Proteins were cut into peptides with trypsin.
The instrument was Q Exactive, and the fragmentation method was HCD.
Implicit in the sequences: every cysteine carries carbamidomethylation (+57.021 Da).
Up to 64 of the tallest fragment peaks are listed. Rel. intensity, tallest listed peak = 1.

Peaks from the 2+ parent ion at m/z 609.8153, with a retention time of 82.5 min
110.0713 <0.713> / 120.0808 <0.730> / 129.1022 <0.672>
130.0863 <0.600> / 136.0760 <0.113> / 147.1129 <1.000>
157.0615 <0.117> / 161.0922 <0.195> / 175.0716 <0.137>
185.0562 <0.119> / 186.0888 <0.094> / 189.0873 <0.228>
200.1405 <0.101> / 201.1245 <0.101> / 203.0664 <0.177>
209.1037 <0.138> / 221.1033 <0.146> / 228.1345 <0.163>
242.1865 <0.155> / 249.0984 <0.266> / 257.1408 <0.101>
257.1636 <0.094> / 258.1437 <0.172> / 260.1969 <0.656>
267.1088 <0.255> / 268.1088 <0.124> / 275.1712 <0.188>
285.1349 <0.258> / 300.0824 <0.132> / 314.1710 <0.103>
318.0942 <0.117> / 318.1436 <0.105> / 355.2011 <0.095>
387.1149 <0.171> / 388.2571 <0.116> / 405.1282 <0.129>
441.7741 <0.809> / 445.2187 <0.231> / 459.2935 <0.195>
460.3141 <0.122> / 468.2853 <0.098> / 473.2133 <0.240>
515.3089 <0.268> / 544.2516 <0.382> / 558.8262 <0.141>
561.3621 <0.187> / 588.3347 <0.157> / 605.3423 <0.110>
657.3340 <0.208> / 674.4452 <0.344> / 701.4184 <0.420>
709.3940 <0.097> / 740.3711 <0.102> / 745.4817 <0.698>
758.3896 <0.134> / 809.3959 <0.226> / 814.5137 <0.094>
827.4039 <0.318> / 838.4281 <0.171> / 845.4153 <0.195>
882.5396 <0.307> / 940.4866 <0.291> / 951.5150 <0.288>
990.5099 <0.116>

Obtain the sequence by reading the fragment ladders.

A precursor at m/z 609.8153 with charge 2+ means a neutral mass of 1217.616 Da.

Starting from water plus a proton (19.018), the y series reads from the C-terminus:
y1 147.1129: +128.0951 = K
y2 275.1712: +128.0583 = Q
y3 388.2571: +113.0859 = L/I
y4 459.2935: +71.0364 = A
y5 588.3347: +129.0412 = E
y6 701.4184: +113.0837 = L/I
y7 814.5137: +113.0953 = L/I
Gap from the last y ion to MH+: 404.11 = a gap (residues unknown)

Reading from the N-terminal end, the b series starts at a proton (1.007):
b2 203.0664: +202.0591 = possibly A + M, or D + S
b3 318.0942: +115.0278 = D
b4 405.1282: +87.0340 = S

These singly charged ions give only part of the sequence: {202.0591}DSLLEALQK. Each L may be isoleucine.

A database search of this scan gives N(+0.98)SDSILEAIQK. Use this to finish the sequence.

202.0591 = N(+0.98)S (calculated 202.059)
The peptide's calculated mass is 1217.614 Da.

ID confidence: 0.99
Ions assigned: 129.1022 y1-H2O, 130.0863 y1-NH3, 147.1129 y1, 175.0716 a2, 185.0562 b2-H2O, 203.0664 b2, 257.1636 y2-H2O, 258.1437 y2-NH3, 275.1712 y2, 300.0824 b3-H2O, 314.1710 int LEA, 318.0942 b3, 387.1149 b4-H2O, 388.2571 y3, 405.1282 b4, 459.2935 y4, 588.3347 y5, 701.4184 y6, 814.5137 y7